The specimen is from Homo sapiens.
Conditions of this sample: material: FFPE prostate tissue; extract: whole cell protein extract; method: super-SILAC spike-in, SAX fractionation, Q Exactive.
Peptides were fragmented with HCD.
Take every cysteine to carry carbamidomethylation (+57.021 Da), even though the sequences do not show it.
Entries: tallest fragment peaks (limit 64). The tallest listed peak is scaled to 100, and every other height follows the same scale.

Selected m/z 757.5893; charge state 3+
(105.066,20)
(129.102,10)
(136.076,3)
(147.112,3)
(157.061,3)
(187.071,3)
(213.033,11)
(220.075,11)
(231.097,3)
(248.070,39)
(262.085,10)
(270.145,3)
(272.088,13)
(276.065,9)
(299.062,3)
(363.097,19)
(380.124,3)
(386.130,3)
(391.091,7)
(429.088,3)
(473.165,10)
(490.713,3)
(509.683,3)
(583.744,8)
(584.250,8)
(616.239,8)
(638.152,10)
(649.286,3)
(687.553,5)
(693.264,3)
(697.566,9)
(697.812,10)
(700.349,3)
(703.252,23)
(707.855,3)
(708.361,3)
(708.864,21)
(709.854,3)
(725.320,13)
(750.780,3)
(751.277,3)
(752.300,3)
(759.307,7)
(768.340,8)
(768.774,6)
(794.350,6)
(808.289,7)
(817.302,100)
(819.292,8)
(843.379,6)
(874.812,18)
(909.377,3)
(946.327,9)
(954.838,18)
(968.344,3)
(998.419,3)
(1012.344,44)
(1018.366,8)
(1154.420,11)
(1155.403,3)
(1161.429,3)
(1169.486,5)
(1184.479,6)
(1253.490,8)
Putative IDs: {"SCDCDPMGSQDGGRCDSHDD": 0.90}
PTMs: only the fixed ones
Monoisotopic mass: 2269.7365 Da
Precursor mass error: +4.2 ppm
Source protein: Laminin subunit beta-2 (LAMB2, P55268)
Position in protein: 409-428
Species: Homo sapiens
Ions assigned: 220.075 a2 | 248.070 b2 | 276.065 CD internal | 363.097 b3 | 386.130 y3 | 391.091 DCD internal | 473.165 y4 | 509.683 y9++ | 616.239 PMGSQD internal | 638.152 b5 | 703.252 y13++ | 768.774 y14++ | 808.289 y15-H2O++ | 817.302 y15++ | 874.812 y16++ | 946.327 y17-NH3++ | 954.838 y17++ | 1012.344 y18++ | 1018.366 y9